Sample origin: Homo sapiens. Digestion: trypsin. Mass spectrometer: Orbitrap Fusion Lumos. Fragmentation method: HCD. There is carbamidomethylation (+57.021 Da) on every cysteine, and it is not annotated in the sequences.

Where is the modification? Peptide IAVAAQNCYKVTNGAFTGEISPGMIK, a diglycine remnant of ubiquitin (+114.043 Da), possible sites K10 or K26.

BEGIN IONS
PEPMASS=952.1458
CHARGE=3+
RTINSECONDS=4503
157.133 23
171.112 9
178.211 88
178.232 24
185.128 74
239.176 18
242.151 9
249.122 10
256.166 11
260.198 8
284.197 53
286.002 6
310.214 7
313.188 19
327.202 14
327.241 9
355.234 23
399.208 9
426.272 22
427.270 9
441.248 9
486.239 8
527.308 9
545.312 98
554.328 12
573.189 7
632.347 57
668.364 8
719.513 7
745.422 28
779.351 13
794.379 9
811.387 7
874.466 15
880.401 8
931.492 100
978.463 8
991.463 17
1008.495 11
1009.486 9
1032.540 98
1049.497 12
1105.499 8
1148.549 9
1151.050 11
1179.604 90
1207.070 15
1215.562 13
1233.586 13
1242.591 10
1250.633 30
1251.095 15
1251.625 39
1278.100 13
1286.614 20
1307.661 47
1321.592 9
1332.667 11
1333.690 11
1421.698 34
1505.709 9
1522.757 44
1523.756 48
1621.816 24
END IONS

Modification site K10, peptide IAVAAQNCYK[+114.0429]VTNGAFTGEISPGMIK. y5 at 545.312, y9 at 931.492 and y10 at 1032.540 can be explained by K10 but not by K26.

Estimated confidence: near certain
Peak annotations: y2 = 260.20 | y5 = 545.31 | y6 = 632.35 | y7 = 745.42 | y8 = 874.47 | y9 = 931.49 | y10 = 1032.54 | y11 = 1179.60 | y12 = 1250.63 | y13 = 1307.66 | y14 = 1421.70 | y15 = 1522.76 | y16 = 1621.82 | y20++ = 1151.05 | b2 = 185.13 | b3 = 284.20 | b4 = 355.23 | b5 = 426.27 | b6 = 554.33 | b7 = 668.36 | b9 = 991.46 | b10 = 1233.59 | b11 = 1332.67 | y15-NH3 = 1505.71 | b8-NH3 = 811.39 | b14-NH3++ = 794.38 | a2 = 157.13 | a4 = 327.24 | internal AV = 171.11 | internal AVA = 242.15 | internal FT = 249.12 | internal AVAA = 313.19 | internal PGMI = 399.21 | y15 isotope = 1523.76